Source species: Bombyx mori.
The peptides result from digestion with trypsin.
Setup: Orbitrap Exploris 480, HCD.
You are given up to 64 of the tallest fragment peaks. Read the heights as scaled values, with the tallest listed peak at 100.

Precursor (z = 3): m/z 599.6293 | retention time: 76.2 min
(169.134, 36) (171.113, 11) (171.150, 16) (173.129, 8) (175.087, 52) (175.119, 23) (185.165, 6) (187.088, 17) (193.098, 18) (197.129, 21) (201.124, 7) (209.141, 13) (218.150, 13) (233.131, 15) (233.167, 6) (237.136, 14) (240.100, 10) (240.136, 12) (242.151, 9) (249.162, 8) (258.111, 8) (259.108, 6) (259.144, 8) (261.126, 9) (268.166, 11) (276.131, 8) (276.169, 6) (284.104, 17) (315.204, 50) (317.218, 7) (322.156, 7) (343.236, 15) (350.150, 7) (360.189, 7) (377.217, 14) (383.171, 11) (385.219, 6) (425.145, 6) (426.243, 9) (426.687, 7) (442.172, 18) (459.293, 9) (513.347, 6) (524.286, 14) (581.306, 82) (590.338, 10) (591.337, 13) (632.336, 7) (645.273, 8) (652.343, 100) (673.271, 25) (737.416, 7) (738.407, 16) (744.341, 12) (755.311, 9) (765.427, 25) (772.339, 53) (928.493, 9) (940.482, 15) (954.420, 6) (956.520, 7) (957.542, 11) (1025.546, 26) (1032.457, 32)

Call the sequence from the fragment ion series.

The precursor's neutral mass is 1795.866 Da, given m/z 599.6293 and charge 3+.

We read the y series from the C-terminus, starting from water plus a proton (19.018):
y1 175.119: +156.101 = R
y2 276.169: +101.050 = T
y3 377.217: +101.048 = T
y4 524.286: +147.069 = F
y5 581.306: +57.020 = G
y6 652.343: +71.037 = A
y7 765.427: +113.084 = L/I
y8 928.493: +163.066 = Y
y9 1025.546: +97.053 = P
From the last y ion to the whole peptide (MH+): 771.33 = a gap that this step does not resolve

The b series goes from the N-terminus, and its starting value is a proton (1.007):
b 259.108: +258.101 = maybe E + E
b 673.271: +414.163 = a gap that this step does not resolve
b 772.339: +99.068 = V
b 1032.457: +260.118 = a gap consistent with L/I + M(+15.99), or P + Y

These steps get as far as <258.101><414.163>VPYLAGFTTR, leaving the gaps open. Any L could be I.

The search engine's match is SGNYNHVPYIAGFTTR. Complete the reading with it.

258.101: SGN, 258.096 by calculation
414.163: YNH, 414.165 by calculation
Its calculated mass is 1795.864 Da, and the precursor gives 1795.866.

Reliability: very high, 99%
Peak annotations: 175.119: y1, 276.169: y2, 377.217: y3, 524.286: y4, 581.306: y5, 652.343: y6, 765.427: y7, 928.493: y8, 1025.546: y9, 259.108: b3, 673.271: b6, 772.339: b7, 1032.457: b9, 259.144: y2-NH3, 360.189: y3-NH3, 755.311: b7-NH3, 426.687: b8-NH3^2, 645.273: a6, 744.341: a7, 169.134: int VP-CO, 197.129: int VP, 209.141: int HV-CO, 233.131: int PY-CO, 237.136: int HV, 242.151: int IAG, 261.126: int PY